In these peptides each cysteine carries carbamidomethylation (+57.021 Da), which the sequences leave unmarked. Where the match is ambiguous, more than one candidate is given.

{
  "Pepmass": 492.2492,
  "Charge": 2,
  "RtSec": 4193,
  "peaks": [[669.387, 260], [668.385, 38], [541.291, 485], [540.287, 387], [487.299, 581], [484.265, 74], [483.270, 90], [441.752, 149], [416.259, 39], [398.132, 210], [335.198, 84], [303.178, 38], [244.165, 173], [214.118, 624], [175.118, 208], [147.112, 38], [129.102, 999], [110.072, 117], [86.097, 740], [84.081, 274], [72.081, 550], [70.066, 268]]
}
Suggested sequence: (pyro)-QNDGVALQR - 0.99
Modified residues: cyclisation to pyroglutamate on the N-terminus; Precursor mass error: +0.6 ppm; Matched intensity: 37%; Cleavages seen: 5 of 8; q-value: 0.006; Protein match: Lipoprotein (PP_5648, A0A140FWK0); Location: 100-108; Observed mass: 982.484 Da; Residues the ladder does not order: Q1-G4
Fragment assignments:
175.118 y1 +R
303.178 y2 +Q
416.259 y3 +L
487.299 y4 +A
398.132 b4
72.081 immonium V
86.097 immonium L/I

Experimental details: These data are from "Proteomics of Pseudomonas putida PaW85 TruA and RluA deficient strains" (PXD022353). Sample origin: Pseudomonas putida KT2440. Sample conditions: strain: PaW85 (KT2440 isogenic); material: whole cells; genotype: rluA deletion; medium: M9 glucose + casamino acids; time: mid-log phase. Protease for the digest: trypsin. The instrument used was LTQ Orbitrap XL.